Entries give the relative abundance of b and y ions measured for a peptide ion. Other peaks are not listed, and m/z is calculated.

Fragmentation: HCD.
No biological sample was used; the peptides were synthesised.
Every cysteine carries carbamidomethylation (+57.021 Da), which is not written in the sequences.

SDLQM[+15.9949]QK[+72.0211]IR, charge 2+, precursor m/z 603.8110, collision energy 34
m/z: 175.119, intensity: 98.63, annotation: y1+
m/z: 203.066, intensity: 38.60, annotation: b2+
m/z: 288.203, intensity: 41.48, annotation: y2+
m/z: 316.150, intensity: 22.95, annotation: b3+
m/z: 444.209, intensity: 6.13, annotation: b4+
m/z: 446.239, intensity: 10.49, annotation: y6++
m/z: 488.319, intensity: 64.99, annotation: y3+
m/z: 502.781, intensity: 7.70, annotation: y7++
m/z: 591.244, intensity: 4.55, annotation: b5+
m/z: 616.378, intensity: 80.71, annotation: y4+
m/z: 763.413, intensity: 100.00, annotation: y5+
m/z: 891.472, intensity: 55.66, annotation: y6+
m/z: 1004.556, intensity: 11.00, annotation: y7+

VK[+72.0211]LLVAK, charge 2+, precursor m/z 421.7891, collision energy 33
m/z: 147.113, intensity: 54.25, annotation: y1+
m/z: 218.150, intensity: 66.36, annotation: y2+
m/z: 272.197, intensity: 29.64, annotation: y5++
m/z: 300.192, intensity: 100.00, annotation: b2+
m/z: 372.255, intensity: 5.00, annotation: y6++
m/z: 413.276, intensity: 41.16, annotation: b3+
m/z: 526.360, intensity: 11.81, annotation: b4+
m/z: 543.386, intensity: 71.14, annotation: y5+
m/z: 625.428, intensity: 1.89, annotation: b5+
m/z: 743.503, intensity: 62.11, annotation: y6+

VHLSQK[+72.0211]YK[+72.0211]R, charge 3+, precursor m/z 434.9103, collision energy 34
m/z: 175.119, intensity: 31.69, annotation: y1+
m/z: 188.121, intensity: 1.41, annotation: y2++
m/z: 237.135, intensity: 59.33, annotation: b2+
m/z: 269.653, intensity: 5.26, annotation: y3++
m/z: 350.219, intensity: 43.16, annotation: b3+
m/z: 369.711, intensity: 2.22, annotation: y4++
m/z: 375.235, intensity: 58.59, annotation: y2+
m/z: 437.251, intensity: 9.55, annotation: b4+
m/z: 538.298, intensity: 100.00, annotation: y3+
m/z: 565.309, intensity: 13.76, annotation: b5+
m/z: 738.414, intensity: 17.59, annotation: y4+
m/z: 765.425, intensity: 2.19, annotation: b6+
m/z: 866.473, intensity: 1.32, annotation: y5+
m/z: 953.505, intensity: 1.99, annotation: y6+

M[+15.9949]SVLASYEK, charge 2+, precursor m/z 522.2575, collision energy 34
m/z: 147.113, intensity: 100.00, annotation: y1+
m/z: 235.075, intensity: 15.99, annotation: b2+
m/z: 276.155, intensity: 11.74, annotation: y2+
m/z: 334.143, intensity: 18.21, annotation: b3+
m/z: 439.219, intensity: 12.05, annotation: y3+
m/z: 526.251, intensity: 20.43, annotation: y4+
m/z: 597.288, intensity: 29.25, annotation: y5+
m/z: 710.372, intensity: 44.14, annotation: y6+
m/z: 809.440, intensity: 18.66, annotation: y7+
m/z: 896.472, intensity: 15.61, annotation: y8+

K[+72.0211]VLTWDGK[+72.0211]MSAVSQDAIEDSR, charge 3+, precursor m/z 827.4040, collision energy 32
m/z: 175.119, intensity: 100.00, annotation: y1+
m/z: 262.151, intensity: 56.25, annotation: y2+
m/z: 300.192, intensity: 22.73, annotation: b2+
m/z: 377.178, intensity: 12.66, annotation: y3+
m/z: 506.221, intensity: 35.67, annotation: y4+
m/z: 536.787, intensity: 23.50, annotation: b8++
m/z: 602.308, intensity: 11.94, annotation: b9++
m/z: 619.305, intensity: 29.69, annotation: y5+
m/z: 645.824, intensity: 3.79, annotation: b10++
m/z: 690.342, intensity: 30.96, annotation: y6+
m/z: 700.403, intensity: 29.32, annotation: b5+
m/z: 805.369, intensity: 49.17, annotation: y7+
m/z: 815.430, intensity: 11.88, annotation: b6+
m/z: 872.451, intensity: 9.81, annotation: b7+
m/z: 933.427, intensity: 21.83, annotation: y8+
m/z: 1020.459, intensity: 66.11, annotation: y9+
m/z: 1052.517, intensity: 3.05, annotation: b18++
m/z: 1072.567, intensity: 26.05, annotation: b8+
m/z: 1119.528, intensity: 27.08, annotation: y10+
m/z: 1277.597, intensity: 16.31, annotation: y12+
m/z: 1290.640, intensity: 5.49, annotation: b10+
m/z: 1361.677, intensity: 1.59, annotation: b11+
m/z: 1408.637, intensity: 4.07, annotation: y13+
m/z: 1460.745, intensity: 6.26, annotation: b12+
m/z: 1665.775, intensity: 3.81, annotation: y15+

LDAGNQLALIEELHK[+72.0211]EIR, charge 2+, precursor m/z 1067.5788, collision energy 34
m/z: 175.119, intensity: 33.28, annotation: y1+
m/z: 229.118, intensity: 12.13, annotation: b2+
m/z: 288.203, intensity: 25.95, annotation: y2+
m/z: 300.155, intensity: 9.17, annotation: b3+
m/z: 357.177, intensity: 6.00, annotation: b4+
m/z: 417.246, intensity: 12.02, annotation: y3+
m/z: 471.220, intensity: 13.50, annotation: b5+
m/z: 599.278, intensity: 16.32, annotation: b6+
m/z: 617.362, intensity: 19.13, annotation: y4+
m/z: 712.362, intensity: 10.05, annotation: b7+
m/z: 754.421, intensity: 28.88, annotation: y5+
m/z: 768.443, intensity: 4.48, annotation: y12++
m/z: 783.400, intensity: 9.17, annotation: b8+
m/z: 867.505, intensity: 24.29, annotation: y6+
m/z: 896.484, intensity: 7.56, annotation: b9+
m/z: 996.547, intensity: 27.88, annotation: y7+
m/z: 1125.590, intensity: 76.71, annotation: y8+
m/z: 1238.674, intensity: 71.58, annotation: y9+
m/z: 1351.758, intensity: 76.66, annotation: y10+
m/z: 1422.795, intensity: 100.00, annotation: y11+
m/z: 1535.879, intensity: 36.82, annotation: y12+
m/z: 1663.938, intensity: 7.79, annotation: y13+

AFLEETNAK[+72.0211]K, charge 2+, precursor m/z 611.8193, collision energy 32
m/z: 147.113, intensity: 19.07, annotation: y1+
m/z: 219.113, intensity: 100.00, annotation: b2+
m/z: 332.197, intensity: 16.93, annotation: b3+
m/z: 347.229, intensity: 22.09, annotation: y2+
m/z: 418.266, intensity: 11.78, annotation: y3+
m/z: 461.239, intensity: 4.60, annotation: b4+
m/z: 502.767, intensity: 2.81, annotation: y8++
m/z: 532.309, intensity: 13.22, annotation: y4+
m/z: 538.767, intensity: 1.50, annotation: b9++
m/z: 576.301, intensity: 2.94, annotation: y9++
m/z: 633.357, intensity: 33.30, annotation: y5+
m/z: 762.399, intensity: 56.01, annotation: y6+
m/z: 891.442, intensity: 62.84, annotation: y7+
m/z: 1004.526, intensity: 44.14, annotation: y8+
m/z: 1076.526, intensity: 0.20, annotation: b9+

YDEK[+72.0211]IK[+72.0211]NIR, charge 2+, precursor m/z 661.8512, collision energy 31
m/z: 175.119, intensity: 81.40, annotation: y1+
m/z: 279.098, intensity: 56.59, annotation: b2+
m/z: 288.203, intensity: 25.34, annotation: y2+
m/z: 402.246, intensity: 51.81, annotation: y3+
m/z: 408.140, intensity: 16.47, annotation: b3+
m/z: 458.285, intensity: 11.66, annotation: y6++
m/z: 522.806, intensity: 6.60, annotation: y7++
m/z: 602.362, intensity: 100.00, annotation: y4+
m/z: 608.256, intensity: 16.81, annotation: b4+
m/z: 715.446, intensity: 91.41, annotation: y5+
m/z: 721.340, intensity: 3.42, annotation: b5+
m/z: 915.562, intensity: 37.30, annotation: y6+
m/z: 1044.605, intensity: 34.96, annotation: y7+
m/z: 1159.632, intensity: 19.76, annotation: y8+

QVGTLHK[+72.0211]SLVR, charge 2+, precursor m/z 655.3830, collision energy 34
m/z: 175.119, intensity: 27.29, annotation: y1+
m/z: 228.134, intensity: 30.00, annotation: b2+
m/z: 285.156, intensity: 30.88, annotation: b3+
m/z: 386.203, intensity: 18.68, annotation: b4+
m/z: 406.243, intensity: 10.05, annotation: y6++
m/z: 462.785, intensity: 11.05, annotation: y7++
m/z: 499.287, intensity: 4.55, annotation: b5+
m/z: 513.309, intensity: 12.73, annotation: y8++
m/z: 541.819, intensity: 19.18, annotation: y9++
m/z: 811.478, intensity: 100.00, annotation: y6+
m/z: 924.562, intensity: 54.20, annotation: y7+
m/z: 1025.610, intensity: 23.97, annotation: y8+
m/z: 1082.632, intensity: 73.39, annotation: y9+

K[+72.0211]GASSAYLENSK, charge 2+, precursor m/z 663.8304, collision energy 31
m/z: 147.113, intensity: 80.81, annotation: y1+
m/z: 234.145, intensity: 42.31, annotation: y2+
m/z: 258.145, intensity: 43.63, annotation: b2+
m/z: 329.182, intensity: 100.00, annotation: b3+
m/z: 348.188, intensity: 24.98, annotation: y3+
m/z: 477.230, intensity: 44.65, annotation: y4+
m/z: 490.240, intensity: 29.42, annotation: b9++
m/z: 499.743, intensity: 65.72, annotation: y9++
m/z: 535.262, intensity: 5.08, annotation: y10++
m/z: 547.262, intensity: 16.22, annotation: b10++
m/z: 574.283, intensity: 26.88, annotation: b6+
m/z: 590.314, intensity: 8.72, annotation: y5+
m/z: 753.378, intensity: 17.20, annotation: y6+
m/z: 824.415, intensity: 44.21, annotation: y7+
m/z: 850.430, intensity: 26.93, annotation: b8+
m/z: 911.447, intensity: 18.81, annotation: y8+
m/z: 979.473, intensity: 3.63, annotation: b9+
m/z: 998.479, intensity: 72.02, annotation: y9+
m/z: 1069.516, intensity: 39.87, annotation: y10+
m/z: 1126.537, intensity: 23.82, annotation: y11+